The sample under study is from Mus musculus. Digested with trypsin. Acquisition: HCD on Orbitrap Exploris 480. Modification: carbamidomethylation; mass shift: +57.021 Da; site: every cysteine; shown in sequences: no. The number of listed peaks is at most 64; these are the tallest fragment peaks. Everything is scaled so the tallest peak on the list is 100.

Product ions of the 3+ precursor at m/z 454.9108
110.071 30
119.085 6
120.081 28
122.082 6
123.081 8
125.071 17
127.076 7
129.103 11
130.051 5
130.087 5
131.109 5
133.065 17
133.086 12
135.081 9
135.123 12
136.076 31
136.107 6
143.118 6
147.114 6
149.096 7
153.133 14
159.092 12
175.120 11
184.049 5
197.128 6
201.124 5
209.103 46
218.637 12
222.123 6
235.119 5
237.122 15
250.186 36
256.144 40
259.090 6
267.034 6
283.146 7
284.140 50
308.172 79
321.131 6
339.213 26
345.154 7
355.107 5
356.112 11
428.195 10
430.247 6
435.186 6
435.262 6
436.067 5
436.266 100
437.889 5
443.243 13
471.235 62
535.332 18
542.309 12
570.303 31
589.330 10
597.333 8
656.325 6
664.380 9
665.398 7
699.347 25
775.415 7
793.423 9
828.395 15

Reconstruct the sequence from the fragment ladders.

Precursor (3+) at m/z 454.9108: neutral mass 1361.711 Da.

y ions in order from the C-terminus, measured from water plus a proton (19.018):
y1 153.133: +134.115 = K(+6.02)
y2 339.213: +186.080 = W
y3 436.266: +97.053 = P
y4 535.332: +99.066 = V
y5 664.380: +129.048 = E
y6 793.423: +129.043 = E
Step from the final y ion to the whole peptide (MH+): 569.29 = an unread stretch

Reading from the N-terminal end, the b series starts at a proton (1.007):
b2 209.103: +208.096 = possibly A + H (order not shown)
b3 308.172: +99.069 = V
b4 471.235: +163.063 = Y
b5 570.303: +99.068 = V
b6 699.347: +129.044 = E
b7 828.395: +129.048 = E

These singly charged ions give only part of the sequence: (208.096 Da)VYVEEVPWK[+6.0201].

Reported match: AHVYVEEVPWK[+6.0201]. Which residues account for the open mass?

AH weighs 208.096, for the gap of 208.096.
Total: 1361.708 Da calculated, 1361.711 Da from the precursor.

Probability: 99%
Explained peaks: [(153.13, "y1"), (339.21, "y2"), (436.27, "y3"), (218.64, "y3++"), (535.33, "y4"), (664.38, "y5"), (793.42, "y6"), (209.10, "b2"), (308.17, "b3"), (471.24, "b4"), (570.30, "b5"), (699.35, "b6"), (828.40, "b7"), (135.12, "y1-H2O"), (136.11, "y1-NH3"), (775.42, "y6-H2O"), (443.24, "a4"), (542.31, "a5"), (197.13, "VP internal"), (256.14, "PW-CO internal"), (284.14, "PW internal"), (110.07, "H immonium"), (136.08, "Y immonium"), (159.09, "W immonium")]